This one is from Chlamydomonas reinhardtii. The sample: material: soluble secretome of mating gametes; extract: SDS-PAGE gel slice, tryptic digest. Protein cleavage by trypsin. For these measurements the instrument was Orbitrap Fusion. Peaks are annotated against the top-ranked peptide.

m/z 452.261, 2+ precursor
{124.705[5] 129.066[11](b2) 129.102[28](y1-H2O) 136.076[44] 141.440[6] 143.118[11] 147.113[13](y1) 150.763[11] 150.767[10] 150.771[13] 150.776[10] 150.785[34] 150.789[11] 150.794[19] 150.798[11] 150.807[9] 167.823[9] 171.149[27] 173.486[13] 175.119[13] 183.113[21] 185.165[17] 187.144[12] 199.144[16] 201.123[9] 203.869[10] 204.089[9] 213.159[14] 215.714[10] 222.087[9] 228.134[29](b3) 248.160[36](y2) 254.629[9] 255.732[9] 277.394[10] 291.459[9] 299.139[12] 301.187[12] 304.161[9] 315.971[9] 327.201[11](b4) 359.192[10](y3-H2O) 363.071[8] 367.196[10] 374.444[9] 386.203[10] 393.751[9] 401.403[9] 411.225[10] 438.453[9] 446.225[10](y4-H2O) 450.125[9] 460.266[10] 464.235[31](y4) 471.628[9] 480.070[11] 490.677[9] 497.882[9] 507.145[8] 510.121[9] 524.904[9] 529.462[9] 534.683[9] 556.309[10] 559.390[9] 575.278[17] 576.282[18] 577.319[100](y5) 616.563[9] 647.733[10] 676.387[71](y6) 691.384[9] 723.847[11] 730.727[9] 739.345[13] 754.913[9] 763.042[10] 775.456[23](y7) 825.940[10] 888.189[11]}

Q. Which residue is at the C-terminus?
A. K = lysine.

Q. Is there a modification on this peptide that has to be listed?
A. No modification to report.

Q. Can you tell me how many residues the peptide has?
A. Length: 9 residues.

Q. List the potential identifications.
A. GAVVLSETK [secure, 99%]